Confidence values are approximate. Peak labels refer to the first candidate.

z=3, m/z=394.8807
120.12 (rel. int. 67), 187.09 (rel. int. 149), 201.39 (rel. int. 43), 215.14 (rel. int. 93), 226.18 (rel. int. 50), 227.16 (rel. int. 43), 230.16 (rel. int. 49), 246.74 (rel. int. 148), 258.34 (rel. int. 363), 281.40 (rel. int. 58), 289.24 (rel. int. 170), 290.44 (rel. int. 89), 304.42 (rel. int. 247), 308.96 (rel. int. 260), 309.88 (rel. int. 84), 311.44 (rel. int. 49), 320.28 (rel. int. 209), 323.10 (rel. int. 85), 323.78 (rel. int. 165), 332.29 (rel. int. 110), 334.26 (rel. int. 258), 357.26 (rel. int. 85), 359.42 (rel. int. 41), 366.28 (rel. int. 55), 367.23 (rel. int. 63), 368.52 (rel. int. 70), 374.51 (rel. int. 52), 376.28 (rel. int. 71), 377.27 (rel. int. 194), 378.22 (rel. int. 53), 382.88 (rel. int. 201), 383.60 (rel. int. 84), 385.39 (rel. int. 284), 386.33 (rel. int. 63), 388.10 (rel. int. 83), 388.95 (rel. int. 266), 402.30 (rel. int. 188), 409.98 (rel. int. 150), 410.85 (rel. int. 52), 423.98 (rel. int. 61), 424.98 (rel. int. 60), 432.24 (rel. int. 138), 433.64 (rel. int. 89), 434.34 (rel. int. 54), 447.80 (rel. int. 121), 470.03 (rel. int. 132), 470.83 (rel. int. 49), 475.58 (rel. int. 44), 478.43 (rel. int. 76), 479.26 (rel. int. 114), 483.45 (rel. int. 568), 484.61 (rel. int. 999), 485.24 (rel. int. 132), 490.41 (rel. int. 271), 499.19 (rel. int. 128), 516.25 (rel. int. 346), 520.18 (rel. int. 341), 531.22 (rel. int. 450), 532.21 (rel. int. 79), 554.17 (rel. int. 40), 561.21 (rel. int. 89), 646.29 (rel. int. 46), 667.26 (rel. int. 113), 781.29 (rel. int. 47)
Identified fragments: 289.24: y2 +NR, 402.30: y3 +L, 516.25: y4 +N, 258.34: y4(2+), 332.29: y5(2+) +F, 520.18: b4, 667.26: b5 +F, 334.26: b5(2+), 781.29: b6 +N, 447.80: b7(2+) +L, 226.18: b2-18, 120.12: imm F
Best hit: DKYIFNLNR
Posterior probability: 99%
Chemical formula: C54H83N15O15; Error: +0.8 ppm; Cleavages seen: 4 of 8; Order taken from the database: D1-I4, N8-R9

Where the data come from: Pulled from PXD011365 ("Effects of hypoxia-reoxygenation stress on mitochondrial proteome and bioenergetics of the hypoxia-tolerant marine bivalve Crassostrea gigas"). The sample comes from Magallana gigas. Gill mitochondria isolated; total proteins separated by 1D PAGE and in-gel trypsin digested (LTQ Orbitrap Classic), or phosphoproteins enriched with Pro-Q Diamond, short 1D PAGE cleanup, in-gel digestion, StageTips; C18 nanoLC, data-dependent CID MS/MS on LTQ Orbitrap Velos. The sample: material: gill mitochondria; extract: phosphoprotein-enriched mitochondrial proteins. The peptides result from digestion with trypsin. The fragment scans are low resolution (about ±0.5 m/z).